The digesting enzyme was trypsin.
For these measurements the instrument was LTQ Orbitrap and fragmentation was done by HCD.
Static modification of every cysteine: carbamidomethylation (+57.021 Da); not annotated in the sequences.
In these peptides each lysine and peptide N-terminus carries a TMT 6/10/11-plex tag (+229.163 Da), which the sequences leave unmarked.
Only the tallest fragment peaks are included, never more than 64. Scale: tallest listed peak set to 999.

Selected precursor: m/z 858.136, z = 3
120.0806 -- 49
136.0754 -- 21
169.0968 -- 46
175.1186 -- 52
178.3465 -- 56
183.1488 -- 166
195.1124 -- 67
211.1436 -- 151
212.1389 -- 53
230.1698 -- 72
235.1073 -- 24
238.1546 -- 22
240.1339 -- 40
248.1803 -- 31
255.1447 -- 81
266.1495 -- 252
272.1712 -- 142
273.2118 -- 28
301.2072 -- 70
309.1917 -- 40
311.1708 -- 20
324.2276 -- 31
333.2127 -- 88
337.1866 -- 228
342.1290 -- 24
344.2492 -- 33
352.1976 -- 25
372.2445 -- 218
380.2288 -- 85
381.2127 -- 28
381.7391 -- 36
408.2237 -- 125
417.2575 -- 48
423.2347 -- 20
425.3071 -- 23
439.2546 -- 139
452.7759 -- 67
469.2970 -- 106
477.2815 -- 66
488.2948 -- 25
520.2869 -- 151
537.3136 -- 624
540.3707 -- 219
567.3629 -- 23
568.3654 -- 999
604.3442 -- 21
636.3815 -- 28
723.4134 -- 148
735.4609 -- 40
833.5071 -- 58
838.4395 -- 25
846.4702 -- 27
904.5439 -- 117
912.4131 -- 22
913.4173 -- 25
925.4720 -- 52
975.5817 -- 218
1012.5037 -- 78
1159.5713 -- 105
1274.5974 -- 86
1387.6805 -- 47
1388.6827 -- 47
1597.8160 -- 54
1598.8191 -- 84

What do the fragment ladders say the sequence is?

The 3+ precursor ion, m/z 858.136, has neutral mass 2571.386 Da.

y fragments, read from the C-terminus, starting with one water and one proton (19.018):
y1 175.1186: +156.1008 = R
y2 272.1712: +97.0526 = P
y(n) 537.3136: +265.1424 = a gap, left open
y(n) 636.3815: +99.0679 = V
y(n) 723.4134: +87.0319 = S
y(n) 838.4395: +115.0261 = D
y(n) 925.4720: +87.0325 = S
y(n) 1012.5037: +87.0317 = S
y(n) 1159.5713: +147.0676 = F
y(n) 1274.5974: +115.0261 = D
y(n) 1387.6805: +113.0831 = L/I
y(n) 1597.8160: +210.1355 = a gap (could be L/I + P, in either order)
Difference between MH+ and the last y ion: 974.58 = a gap, left open

The b-ion series, read from the N-terminus, with a start of 1.007 (one proton):
b1 301.2072: +300.1999 = A with the terminal +229.16
b2 372.2445: +71.0373 = A
b3 469.2970: +97.0525 = P
b4 568.3654: +99.0684 = V
b(n) 833.5071: +265.1417 = a gap, left open
b(n) 904.5439: +71.0368 = A
b(n) 975.5817: +71.0378 = A

Result: AAPV[265.1417 Da]AA[210.1355 Da]LDFSSDSV[265.1424 Da]PR, incomplete where a mass is shown. Read L as L or I.

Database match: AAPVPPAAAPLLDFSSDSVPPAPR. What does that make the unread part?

PPA weighs 265.143, for the gap of 265.1417.
PL weighs 210.137, for the gap of 210.1355.
PPA weighs 265.143, for the gap of 265.1424.
Its calculated mass is 2571.390 Da, and the precursor gives 2571.386.

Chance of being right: 99%
Peak assignments: 120.0806 Imm-F, 169.0968 internal-AP, 175.1186 y1, 183.1488 internal-PL-CO, 195.1124 internal-PP, 211.1436 internal-PL, 230.1698 whole tag, 235.1073 internal-FS, 240.1339 internal-PAA, 255.1447 y2-NH3, 266.1495 internal-PPA, 272.1712 y2, 273.2118 a1, 301.2072 b1, 311.1708 internal-PAAA, 324.2276 internal-PLL, 337.1866 internal-PPAA, 344.2492 a2, 372.2445 b2, 381.2127 internal-SVPP, 408.2237 internal-PPAAA, 423.2347 y4-NH3, 439.2546 internal-PLLD, 469.2970 b3, 520.2869 y5-NH3, 537.3136 y5, 540.3707 a4, 568.3654 b4, 636.3815 y6, 723.4134 y7, 833.5071 b7, 838.4395 y8, 904.5439 b8, 925.4720 y9, 975.5817 b9, 1012.5037 y10, 1159.5713 y11, 1274.5974 y12, 1387.6805 y13, 1388.6827 y13 isotope, 1597.8160 y15, 1598.8191 y15 isotope